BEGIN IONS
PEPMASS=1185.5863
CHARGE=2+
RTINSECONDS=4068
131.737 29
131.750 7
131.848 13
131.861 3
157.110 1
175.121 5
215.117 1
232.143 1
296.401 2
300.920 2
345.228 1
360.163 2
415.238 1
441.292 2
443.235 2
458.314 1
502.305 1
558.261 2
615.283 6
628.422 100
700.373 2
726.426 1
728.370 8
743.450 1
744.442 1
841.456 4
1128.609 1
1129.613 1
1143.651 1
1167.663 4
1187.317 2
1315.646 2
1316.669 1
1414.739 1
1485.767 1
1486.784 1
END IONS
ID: MDLFSQYAVDAADQALENAGLK
How sure: 0.60
Precursor neutral mass: 2369.158 Da
Annotation: 360.163 (b3); 502.305 (y5); 726.426 (y7-18); 744.442 (y7); 1129.613 (y11); 1315.646 (y13); 1414.739 (y14); 1485.767 (y15)

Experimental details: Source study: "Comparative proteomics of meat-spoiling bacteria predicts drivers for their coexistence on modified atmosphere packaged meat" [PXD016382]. Conditions of this sample: material: bacterial cells; medium: meat simulation medium; time: exponential growth phase. Digestion enzyme: trypsin. Instrument: Q Exactive HF-X, HCD.